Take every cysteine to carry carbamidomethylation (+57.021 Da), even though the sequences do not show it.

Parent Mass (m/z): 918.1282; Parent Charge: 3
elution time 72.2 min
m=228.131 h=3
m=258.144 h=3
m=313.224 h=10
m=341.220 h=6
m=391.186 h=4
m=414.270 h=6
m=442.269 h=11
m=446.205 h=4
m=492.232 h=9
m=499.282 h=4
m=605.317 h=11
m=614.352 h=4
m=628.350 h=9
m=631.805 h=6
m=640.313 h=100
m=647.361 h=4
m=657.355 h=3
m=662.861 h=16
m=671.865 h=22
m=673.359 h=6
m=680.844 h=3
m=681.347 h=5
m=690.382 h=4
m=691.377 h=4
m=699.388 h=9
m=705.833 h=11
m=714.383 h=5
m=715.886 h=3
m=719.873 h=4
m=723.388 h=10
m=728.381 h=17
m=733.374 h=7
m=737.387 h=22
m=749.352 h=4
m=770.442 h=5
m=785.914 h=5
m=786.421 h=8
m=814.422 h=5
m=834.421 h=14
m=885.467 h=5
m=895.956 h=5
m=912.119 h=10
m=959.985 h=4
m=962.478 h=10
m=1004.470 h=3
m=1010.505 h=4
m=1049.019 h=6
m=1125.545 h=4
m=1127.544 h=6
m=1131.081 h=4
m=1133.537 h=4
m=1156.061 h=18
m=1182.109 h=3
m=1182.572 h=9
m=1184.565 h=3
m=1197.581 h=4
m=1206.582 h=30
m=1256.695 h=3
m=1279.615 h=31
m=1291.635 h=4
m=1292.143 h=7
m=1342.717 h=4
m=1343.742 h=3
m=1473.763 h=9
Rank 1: GLGITGGTLDKLESMPGYQTQLTDEK (0.99)
PTMs: none
Monoisotopic mass: 2751.3637 Da
Matched intensity: 85%
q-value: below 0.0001
Observed mass: 2751.363 Da
Order not fixed by the main ion series: G1-L2, G7-T8, K11-E13, D24-K26
Interpreted peaks:
228.131 b3+
258.144 y2-H2O+
313.224 a4+
341.220 b4+
391.186 y3+
414.270 a5+
442.269 b5+
446.205 PGYQ internal
492.232 y4+
499.282 b6+
605.317 y5+
628.350 b13++
631.805 y11-NH3++
640.313 y11++
657.355 b8+
662.861 b14-H2O++
671.865 b14++
705.833 y12++
728.381 b15-H2O++
733.374 y6+
737.387 b15++
749.352 y13++
770.442 b9+
785.914 b16++
786.421 b16++ isotope
814.422 b17++
834.421 y7+
885.467 b10+
895.956 b18++
912.119 precursor-H2O+++
959.985 b19++
962.478 y8+
1010.505 b20++
1125.545 y9+
1127.544 y20++
1131.081 b22++
1156.061 y21++
1182.572 y10+
1197.581 y22-H2O++
1206.582 y22++
1279.615 y11+
1291.635 y24++
1292.143 y24++ isotope
1342.717 b14+
1473.763 b15+

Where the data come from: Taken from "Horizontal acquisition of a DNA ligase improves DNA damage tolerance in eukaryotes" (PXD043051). In terms of species, the sample is from Adineta vaga. Experimental condition: material: whole animal soluble protein extract. Protease: trypsin. Analysis was carried out on timsTOF Pro.